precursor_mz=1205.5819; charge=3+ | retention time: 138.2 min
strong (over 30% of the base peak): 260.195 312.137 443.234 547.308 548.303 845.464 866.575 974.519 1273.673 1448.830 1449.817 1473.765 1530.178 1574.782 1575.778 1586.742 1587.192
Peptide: MTPILC[+57.0215]C[+57.0215]GESLETYEAGKTAEWIEGQITADLK (0.90)
Mods: carbamidomethylation on C6 and carbamidomethylation on C7
Elemental formula: C156H248N38O54S3
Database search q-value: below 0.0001
Taxon: Streptococcus mutans
Observed mass: 3613.724 Da
Interpreted peaks:
- 260.20: y2
- 312.14: b3-H2O
- 443.23: b4
- 547.31: y5
- 845.46: y8
- 974.52: y9
- 1273.67: y11
- 1473.77: y13
- 1530.18: y27^2
- 1574.78: y14
- 1575.78: y14 13C
- 1586.74: y28^2

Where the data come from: Species sampled: Streptococcus mutans serotype C. Experimental condition: material: cytoplasmic membrane; medium: Terleckyj defined medium; genotype: srtA deletion. The enzyme used for digestion was trypsin. Data acquired on Q Exactive HF.